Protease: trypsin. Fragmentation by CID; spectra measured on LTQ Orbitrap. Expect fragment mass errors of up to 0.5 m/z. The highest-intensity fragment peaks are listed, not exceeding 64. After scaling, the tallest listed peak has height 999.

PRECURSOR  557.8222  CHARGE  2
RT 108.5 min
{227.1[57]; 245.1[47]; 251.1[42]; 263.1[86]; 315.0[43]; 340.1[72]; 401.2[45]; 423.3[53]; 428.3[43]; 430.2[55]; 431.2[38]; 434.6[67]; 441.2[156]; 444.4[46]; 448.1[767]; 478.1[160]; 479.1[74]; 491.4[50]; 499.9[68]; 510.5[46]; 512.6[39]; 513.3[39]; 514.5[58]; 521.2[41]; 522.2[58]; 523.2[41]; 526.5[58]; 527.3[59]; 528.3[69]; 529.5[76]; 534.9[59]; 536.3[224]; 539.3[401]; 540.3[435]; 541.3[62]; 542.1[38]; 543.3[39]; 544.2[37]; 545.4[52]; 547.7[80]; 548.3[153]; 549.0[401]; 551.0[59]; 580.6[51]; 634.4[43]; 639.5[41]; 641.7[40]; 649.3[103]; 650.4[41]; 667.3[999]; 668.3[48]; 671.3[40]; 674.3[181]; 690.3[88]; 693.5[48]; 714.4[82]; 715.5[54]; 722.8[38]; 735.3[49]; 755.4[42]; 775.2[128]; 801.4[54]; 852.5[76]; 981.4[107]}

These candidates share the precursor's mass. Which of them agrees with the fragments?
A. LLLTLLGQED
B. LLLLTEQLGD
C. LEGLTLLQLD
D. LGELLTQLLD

LLLTLLGQED (A). b and y ions matched to peaks: 10 for A, 4 for B, 2 for C and 3 for D.

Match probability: 99%
Fragment annotation: y2 263.1, y4 448.1, y6 674.3, y7 775.2, b2 227.1, b3 340.1, b4 441.2, b6 667.3, b8 852.5, b9 981.4, b4-H2O 423.3, b5-H2O 536.3, b6-H2O 649.3, precursor-H2O^2+ 549.0, b6-H2O isotope 650.4, b6 isotope 668.3